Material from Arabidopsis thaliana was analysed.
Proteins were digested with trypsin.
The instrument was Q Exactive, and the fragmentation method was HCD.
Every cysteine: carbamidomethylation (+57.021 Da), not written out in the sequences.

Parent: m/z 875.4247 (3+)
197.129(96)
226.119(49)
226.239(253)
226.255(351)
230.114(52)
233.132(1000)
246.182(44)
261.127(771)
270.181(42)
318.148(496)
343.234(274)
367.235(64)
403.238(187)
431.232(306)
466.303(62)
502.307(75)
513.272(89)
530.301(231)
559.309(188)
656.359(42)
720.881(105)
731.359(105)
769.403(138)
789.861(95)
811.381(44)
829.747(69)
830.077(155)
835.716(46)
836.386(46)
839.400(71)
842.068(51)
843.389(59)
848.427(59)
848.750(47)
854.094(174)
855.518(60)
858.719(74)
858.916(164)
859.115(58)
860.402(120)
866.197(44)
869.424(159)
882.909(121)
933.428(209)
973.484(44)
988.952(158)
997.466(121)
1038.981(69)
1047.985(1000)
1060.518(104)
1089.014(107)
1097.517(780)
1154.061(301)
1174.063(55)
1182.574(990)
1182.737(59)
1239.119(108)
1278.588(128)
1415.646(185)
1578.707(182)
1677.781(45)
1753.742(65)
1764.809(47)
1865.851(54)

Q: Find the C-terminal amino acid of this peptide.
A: Lysine, i.e. K.

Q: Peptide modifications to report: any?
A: Yes, this peptide carries oxidation on M1 and dioxidation on W13.

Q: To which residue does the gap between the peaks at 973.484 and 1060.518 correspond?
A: For a gap of 87.034, the match is serine (S), with residue mass 87.032.

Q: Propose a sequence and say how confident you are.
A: M(ox)LGLVTQTSVYHW(diox)SIEGDSEPVK
Confidence: 90%
Next best: n/a

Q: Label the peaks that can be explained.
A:
b2-CH4SO: 197.13
internal TQ: 230.11
a2: 233.13
y2: 246.18
b2: 261.13
internal GLV: 270.18
b3: 318.15
y3: 343.23
b4-CH4SO: 367.24
a4: 403.24
b4: 431.23
b5-CH4SO: 466.30
a5: 502.31
b5: 530.30
y5: 559.31
y7: 731.36
y13^2: 789.86
precursor-CH4SO^3: 854.09
y8: 860.40
precursor-H2O^3: 869.42
y15^2: 882.91
y16^2: 933.43
y9: 973.48
y17-NH3^2: 988.95
y17^2: 997.47
y18-H2O^2: 1038.98
y18^2: 1047.99
y10: 1060.52
y19-NH3^2: 1089.01
y19^2: 1097.52
y20^2: 1154.06
y21-NH3^2: 1174.06
y21^2: 1182.57
y22^2: 1239.12
y11: 1278.59
y12: 1415.65
y13: 1578.71
y14: 1677.78
y15: 1764.81
y16: 1865.85

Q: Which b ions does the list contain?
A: b2, b3, b4 and b5.